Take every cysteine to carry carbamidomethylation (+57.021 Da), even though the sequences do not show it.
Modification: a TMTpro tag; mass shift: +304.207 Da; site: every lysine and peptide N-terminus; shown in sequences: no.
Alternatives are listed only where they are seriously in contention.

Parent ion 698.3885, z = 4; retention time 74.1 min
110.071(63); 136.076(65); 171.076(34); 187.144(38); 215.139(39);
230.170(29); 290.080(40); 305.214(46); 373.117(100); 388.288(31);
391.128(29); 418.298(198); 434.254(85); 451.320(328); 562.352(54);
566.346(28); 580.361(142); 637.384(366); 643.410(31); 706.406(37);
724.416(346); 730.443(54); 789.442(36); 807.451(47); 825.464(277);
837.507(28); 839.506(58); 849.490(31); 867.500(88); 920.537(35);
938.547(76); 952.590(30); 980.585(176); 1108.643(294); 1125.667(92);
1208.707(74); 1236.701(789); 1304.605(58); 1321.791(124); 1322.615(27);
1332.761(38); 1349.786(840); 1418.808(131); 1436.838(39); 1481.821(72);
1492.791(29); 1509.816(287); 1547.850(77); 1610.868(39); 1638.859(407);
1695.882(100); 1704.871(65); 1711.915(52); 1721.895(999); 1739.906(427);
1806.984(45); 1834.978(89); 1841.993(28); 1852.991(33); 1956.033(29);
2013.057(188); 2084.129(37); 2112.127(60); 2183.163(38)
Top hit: IPQSHIQQICETILTSGEK (99%)
Modifications: only the fixed ones | Elemental formula: C109[13C]14H206N28[15N]4O38S | Theoretical neutral mass: 2789.5243 Da | Mass error: +0.2 ppm | Intensity explained: 85%
What each peak is:
110.071: immonium H
187.144: internal TI-CO
215.139: internal TI
290.080: internal CE
305.214: tag ion
373.117: internal CET-H2O
391.128: internal CET
418.298: b1
434.254: b5++
451.320: y1
562.352: y2-H2O
580.361: y2
637.384: y3
643.410: b3
706.406: y4-H2O
724.416: y4
730.443: b4
807.451: y5-H2O
825.464: y5
839.506: a5
849.490: b5-H2O
867.500: b5
920.537: y6-H2O
938.547: y6
952.590: a6
980.585: b6
1108.643: b7
1208.707: a8
1236.701: b8
1321.791: a9
1332.761: b9-NH3
1349.786: b9
1481.821: a10
1492.791: b10-NH3
1509.816: b10
1610.868: a11
1638.859: b11
1711.915: a12
1721.895: b12-H2O
1739.906: b12
1834.978: b13-H2O
1852.991: b13

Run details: Derived from Rattus norvegicus. The sample: material: hippocampus; time: aged (70 weeks old at start); tmt mix: ethanol gavage and water gavage rats; fraction: 9. Proteolytic enzyme: trypsin. Recorded on Q Exactive HF.